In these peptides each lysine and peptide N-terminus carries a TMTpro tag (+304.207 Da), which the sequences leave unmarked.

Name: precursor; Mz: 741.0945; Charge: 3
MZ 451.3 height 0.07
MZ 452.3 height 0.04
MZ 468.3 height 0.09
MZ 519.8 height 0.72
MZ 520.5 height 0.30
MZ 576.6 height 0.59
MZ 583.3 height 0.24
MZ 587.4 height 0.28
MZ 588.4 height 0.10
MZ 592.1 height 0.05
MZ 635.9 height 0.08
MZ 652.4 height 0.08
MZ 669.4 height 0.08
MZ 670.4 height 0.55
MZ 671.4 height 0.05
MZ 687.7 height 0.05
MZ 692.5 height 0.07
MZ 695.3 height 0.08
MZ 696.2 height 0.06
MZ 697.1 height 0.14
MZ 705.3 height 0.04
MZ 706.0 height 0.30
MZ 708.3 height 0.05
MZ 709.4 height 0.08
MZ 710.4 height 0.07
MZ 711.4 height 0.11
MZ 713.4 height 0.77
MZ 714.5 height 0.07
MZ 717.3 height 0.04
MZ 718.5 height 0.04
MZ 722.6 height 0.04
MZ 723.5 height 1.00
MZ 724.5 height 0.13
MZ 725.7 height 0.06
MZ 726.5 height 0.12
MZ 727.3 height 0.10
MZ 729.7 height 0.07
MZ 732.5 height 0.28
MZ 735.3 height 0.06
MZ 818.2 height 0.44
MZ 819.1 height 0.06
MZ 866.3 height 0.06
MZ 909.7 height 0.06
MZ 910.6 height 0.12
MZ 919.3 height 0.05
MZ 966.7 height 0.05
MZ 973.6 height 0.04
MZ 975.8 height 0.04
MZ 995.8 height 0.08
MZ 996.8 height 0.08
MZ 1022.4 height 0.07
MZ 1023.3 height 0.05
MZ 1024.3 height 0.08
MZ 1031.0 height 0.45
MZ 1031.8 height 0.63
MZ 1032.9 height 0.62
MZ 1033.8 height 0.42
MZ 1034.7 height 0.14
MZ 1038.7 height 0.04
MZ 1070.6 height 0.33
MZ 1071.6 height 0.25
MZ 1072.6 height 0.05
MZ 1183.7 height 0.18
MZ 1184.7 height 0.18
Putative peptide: GEKDIPGLTDTTIPR - 95%
Monoisotopic mass: 2220.2611 Da; Error: +0.3 ppm; Intensity explained: 30%; Backbone bonds with an ion: 8 of 14; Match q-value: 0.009
Ion assignments:
519.8	b_4++
576.6	b_5++
818.2	b_10++
1070.6	y_10
587.4	y_5
1071.6	y_10 isotope
583.3	y_11-H2O++
1183.7	y_11
588.4	y_5 isotope
468.3	y_4-H2O
1024.3	b_14++
866.3	y_13++
919.3	b_12++
973.6	y_9
975.8	b_13++
1038.7	b_4

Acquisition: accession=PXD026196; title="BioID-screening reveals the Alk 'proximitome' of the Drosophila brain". Organism: Drosophila melanogaster. Streptavidin pull-down of biotinylated proteins from larval brains, on-bead LysC/trypsin digestion, TMTpro labelling, high-pH reversed-phase fractionation; nanoLC C18 on Orbitrap Fusion Lumos, data-dependent SPS-MS3 reporter quantitation. Experimental condition: material: larval brain; extract: streptavidin pull-down of biotinylated proteins. Protease used: trypsin. Instrument used: Orbitrap Fusion Lumos. Fragmentation used: CID. Fragment tolerance: 0.5 m/z.